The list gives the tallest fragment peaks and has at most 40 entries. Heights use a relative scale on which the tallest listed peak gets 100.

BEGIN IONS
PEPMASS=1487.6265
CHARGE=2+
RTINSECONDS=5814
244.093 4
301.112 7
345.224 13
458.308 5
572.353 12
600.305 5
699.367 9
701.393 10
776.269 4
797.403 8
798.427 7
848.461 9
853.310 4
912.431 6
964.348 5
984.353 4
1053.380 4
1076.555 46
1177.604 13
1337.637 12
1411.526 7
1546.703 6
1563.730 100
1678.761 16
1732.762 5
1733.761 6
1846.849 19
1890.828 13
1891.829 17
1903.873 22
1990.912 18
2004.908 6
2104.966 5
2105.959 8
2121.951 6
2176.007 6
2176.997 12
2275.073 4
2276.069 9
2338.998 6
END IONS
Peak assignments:
- y13, 1563.730
- y9, 1076.555
- y17, 1903.873
- y16, 1846.849
- y18, 1990.912
- y14, 1678.761
- y3, 345.224
- y10, 1177.604
- y11, 1337.637
- y5, 572.353
- y6, 701.393
- y7, 848.461
- b14, 1411.526
- b3, 301.112
- y19, 2121.951
- y15-NH3 13C, 1733.761
- y21, 2338.998
- y13-NH3, 1546.703
- y4, 458.308
- y15-NH3, 1732.762
- b9, 984.353
- b8, 853.310
- b10-H2O, 1053.380
- b2, 244.093
Top candidate: DQGFSTGC(cam)MSGPADPEC(cam)TPMFENLGLR
Match probability: 0.99
Also possible: n/a
PTMs: carbamidomethylation on C8 and carbamidomethylation on C17
Monoisotopic mass: 2973.2402 Da
Intensity explained: 74%
Cleavages seen: 17 of 26
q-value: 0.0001
Measured neutral mass: 2973.238 Da

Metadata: The biological source of the sample is Methylocystis hydrogenophila. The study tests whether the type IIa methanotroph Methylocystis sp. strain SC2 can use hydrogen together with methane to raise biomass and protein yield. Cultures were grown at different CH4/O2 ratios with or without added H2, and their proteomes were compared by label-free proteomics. Sample details: strain: SC2; material: cells. The protein sample was treated with trypsin for digestion. Data were collected on Q Exactive.